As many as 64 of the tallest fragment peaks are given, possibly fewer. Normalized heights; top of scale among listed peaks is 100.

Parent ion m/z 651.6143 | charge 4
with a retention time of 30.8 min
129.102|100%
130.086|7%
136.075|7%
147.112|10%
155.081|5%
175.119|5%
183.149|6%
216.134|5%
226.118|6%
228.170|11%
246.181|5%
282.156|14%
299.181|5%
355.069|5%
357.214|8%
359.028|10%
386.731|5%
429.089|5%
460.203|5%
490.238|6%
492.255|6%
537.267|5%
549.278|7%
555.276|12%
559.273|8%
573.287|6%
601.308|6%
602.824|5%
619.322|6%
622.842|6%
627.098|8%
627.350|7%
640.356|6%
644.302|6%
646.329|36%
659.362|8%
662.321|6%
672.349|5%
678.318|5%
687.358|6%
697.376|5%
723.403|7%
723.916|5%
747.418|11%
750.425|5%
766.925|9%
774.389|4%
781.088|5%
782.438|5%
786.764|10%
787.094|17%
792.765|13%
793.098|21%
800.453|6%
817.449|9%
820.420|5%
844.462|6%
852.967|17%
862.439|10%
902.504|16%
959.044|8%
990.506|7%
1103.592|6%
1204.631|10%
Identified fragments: y1 +K = 147.112 | y2 +V = 246.181 | y5 +QNM = 619.322 | y6 +K = 747.418 | y7 +D = 862.439 | y8 +Q = 990.506 | y9 +L = 1103.592 | y10 +T = 1204.631 | y10++ = 602.824 | y11++ +I = 659.362 | y12++ +K = 723.403 | y13++ +S = 766.925 | y14++ +T = 817.449 | y15++ +A = 852.967 | y16++ +V = 902.504 | y17++ +L = 959.044 | y21+++ = 792.765 | b2 +VK = 228.170 | b3 +E = 357.214 | b5 +SD = 559.273 | b6 +K = 687.358 | b7 +L = 800.453 | b21+++ = 786.764 | y1-H2O = 129.102 | y1-NH3 = 130.086 | y15-NH3++ = 844.462 | b7-H2O = 782.438 | internal KESD = 460.203 | b21+++ 13C = 787.094 | y21+++ 13C = 793.098
Top hit: VKESDKLVATSKITLQDKQNMVK (high, 99%)
Precursor mass error: -3.2 ppm
Bonds covered: 18 of 22
Observed mass: 2602.428 Da

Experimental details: The sample derives from Homo sapiens. The digesting enzyme was trypsin. Precursors were fragmented using HCD.